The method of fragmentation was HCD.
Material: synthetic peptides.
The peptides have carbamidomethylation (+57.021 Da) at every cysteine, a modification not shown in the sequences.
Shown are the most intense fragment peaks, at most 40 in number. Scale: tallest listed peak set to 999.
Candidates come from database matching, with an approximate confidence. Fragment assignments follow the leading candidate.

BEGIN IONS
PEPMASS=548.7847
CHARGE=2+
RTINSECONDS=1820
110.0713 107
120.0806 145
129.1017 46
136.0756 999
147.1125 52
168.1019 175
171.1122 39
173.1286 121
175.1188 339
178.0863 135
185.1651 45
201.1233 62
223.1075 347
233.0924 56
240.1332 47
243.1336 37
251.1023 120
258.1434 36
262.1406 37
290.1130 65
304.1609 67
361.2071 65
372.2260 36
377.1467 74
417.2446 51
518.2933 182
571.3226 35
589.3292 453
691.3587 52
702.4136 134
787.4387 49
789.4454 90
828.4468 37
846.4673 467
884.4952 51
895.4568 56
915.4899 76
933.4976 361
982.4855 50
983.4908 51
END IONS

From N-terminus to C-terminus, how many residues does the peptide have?
Peptide length = 10 residues.

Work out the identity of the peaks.
| m/z | ion |
|---|---|
| 136.08 | imm Y |
| 173.13 | int(SI-CO) |
| 175.12 | y1 |
| 201.12 | int(SI) |
| 223.11 | a2 |
| 233.09 | b2-H2O |
| 240.13 | int(GSI-H2O) |
| 243.13 | int(LE) |
| 251.10 | b2 |
| 258.14 | int(GSI) |
| 290.11 | b3-H2O |
| 304.16 | y2 |
| 377.15 | b4-H2O |
| 417.24 | y3 |
| 518.29 | y4 |
| 571.32 | y5-H2O |
| 589.33 | y5 |
| 702.41 | y6 |
| 789.45 | y7 |
| 846.47 | y8 |
| 915.49 | y9-H2O |
| 933.50 | y9 |

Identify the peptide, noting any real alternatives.
YSGSIATLER
Assignment confidence: 99%

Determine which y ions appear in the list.
y1, y2, y3, y4, y5, y6, y7, y8 and y9.

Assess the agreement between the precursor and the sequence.
By calculation the m/z is 548.7853, which means an error of -1.1 ppm.